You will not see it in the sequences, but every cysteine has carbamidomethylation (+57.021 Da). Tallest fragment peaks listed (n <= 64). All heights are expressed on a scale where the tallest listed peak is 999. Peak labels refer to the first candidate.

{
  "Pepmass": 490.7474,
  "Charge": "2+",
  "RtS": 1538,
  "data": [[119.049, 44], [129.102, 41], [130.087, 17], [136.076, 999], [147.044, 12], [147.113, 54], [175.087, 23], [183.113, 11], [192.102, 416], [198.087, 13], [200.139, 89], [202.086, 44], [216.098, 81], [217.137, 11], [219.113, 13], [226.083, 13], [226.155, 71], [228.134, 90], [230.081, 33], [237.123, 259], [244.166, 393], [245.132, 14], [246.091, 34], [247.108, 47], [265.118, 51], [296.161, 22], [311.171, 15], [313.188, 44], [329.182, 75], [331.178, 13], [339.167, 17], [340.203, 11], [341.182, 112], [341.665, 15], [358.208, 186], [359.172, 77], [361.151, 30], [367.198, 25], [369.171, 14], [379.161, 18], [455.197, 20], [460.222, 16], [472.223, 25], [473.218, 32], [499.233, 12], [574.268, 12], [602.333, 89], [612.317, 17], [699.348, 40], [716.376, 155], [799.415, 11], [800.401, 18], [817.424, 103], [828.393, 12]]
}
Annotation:
136.076 Imm-Y
244.166 y2
237.123 a2
358.208 y3
716.376 y6
341.182 y3-NH3
817.424 y7
228.134 int(NL)
602.333 y5
200.139 int(NL-CO)
216.098 int(TN)
359.172 int(NLM)
329.182 int(TNL)
226.155 y2-H2O
147.113 y1
265.118 b2
247.108 b2-H2O
129.102 y1-H2O
699.348 y6-NH3
246.091 int(MN)
473.218 int(NLMN)
361.151 b3-H2O
472.223 y4-NH3
379.161 b3
800.401 y7-NH3
130.087 y1-NH3
460.222 int(TNLM)
311.171 int(TNL-H2O)
245.132 y4++
198.087 int(TN-H2O)
799.415 y7-H2O
Possible identities: {"YTNLMNPK": "firm"}
Elemental formula: C43H69N11O13S | Error: +0.6 ppm | Bond coverage: 7 of 7 | Order not shown by the fragments: none

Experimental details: The sample: run type: standard. Which fragmentation method? HCD. Source: synthetic peptides.